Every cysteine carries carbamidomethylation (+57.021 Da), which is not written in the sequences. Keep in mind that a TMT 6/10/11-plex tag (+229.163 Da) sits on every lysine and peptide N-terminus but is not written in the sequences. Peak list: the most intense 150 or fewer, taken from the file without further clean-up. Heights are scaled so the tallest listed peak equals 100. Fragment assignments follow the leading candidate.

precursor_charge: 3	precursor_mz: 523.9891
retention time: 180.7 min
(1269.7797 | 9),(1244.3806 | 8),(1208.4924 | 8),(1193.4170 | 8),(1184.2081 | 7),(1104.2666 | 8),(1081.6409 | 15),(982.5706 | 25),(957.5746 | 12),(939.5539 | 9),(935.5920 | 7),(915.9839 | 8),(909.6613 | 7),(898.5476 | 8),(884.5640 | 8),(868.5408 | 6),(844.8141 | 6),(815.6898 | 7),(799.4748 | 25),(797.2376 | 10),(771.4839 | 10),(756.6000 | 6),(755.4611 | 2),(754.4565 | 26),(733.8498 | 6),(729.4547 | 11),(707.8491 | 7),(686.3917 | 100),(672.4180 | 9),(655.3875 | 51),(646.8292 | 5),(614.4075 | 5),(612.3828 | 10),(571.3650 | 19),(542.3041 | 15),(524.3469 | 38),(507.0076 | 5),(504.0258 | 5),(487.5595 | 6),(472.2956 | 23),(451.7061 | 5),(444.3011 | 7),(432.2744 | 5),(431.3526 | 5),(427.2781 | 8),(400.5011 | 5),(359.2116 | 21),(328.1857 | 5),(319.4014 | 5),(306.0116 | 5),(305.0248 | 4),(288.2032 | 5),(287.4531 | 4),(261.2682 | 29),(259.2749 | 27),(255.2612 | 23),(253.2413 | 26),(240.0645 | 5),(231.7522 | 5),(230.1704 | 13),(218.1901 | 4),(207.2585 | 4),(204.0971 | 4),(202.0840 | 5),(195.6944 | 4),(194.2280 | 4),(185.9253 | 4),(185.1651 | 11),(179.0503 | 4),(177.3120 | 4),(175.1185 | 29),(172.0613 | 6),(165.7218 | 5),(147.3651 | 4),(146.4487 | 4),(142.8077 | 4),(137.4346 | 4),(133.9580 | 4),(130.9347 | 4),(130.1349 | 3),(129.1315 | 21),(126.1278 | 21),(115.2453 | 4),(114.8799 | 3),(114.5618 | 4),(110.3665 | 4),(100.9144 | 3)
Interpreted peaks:
126.1278  reporter ion
129.1315  reporter ion
130.1349  reporter ion
175.1185  y1
230.1704  intact tag
288.2032  y2
328.1857  internal IVD
359.2116  b1
427.2781  y3-NH3
444.3011  y3
472.2956  b2
542.3041  y4-NH3
571.3650  b3
655.3875  y5-NH3
672.4180  y5
686.3917  b4
754.4565  y6-NH3
755.4611  y6-NH3 isotope
771.4839  y6
799.4748  b5
884.5640  y7
898.5476  b6
982.5706  y8-NH3
1081.6409  y9-NH3
Candidate peptides:
* EIVDLVLDRIR: 50%
* EIVDLVLDRLR: 50%
Measured neutral mass: 1568.945 Da

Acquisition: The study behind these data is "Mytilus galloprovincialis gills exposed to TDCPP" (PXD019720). The origin of the sample is Mytilus galloprovincialis. The sample: run type: fraction series; material: gills; mixed conditions: control, solvent control (acetone) and TDCPP 10 µg/L at 7 and 28 days; extract: high pH reversed-phase peptide fraction; fraction: fraction 6. Protease for the digest: trypsin. Spectrometer: LTQ Orbitrap Elite.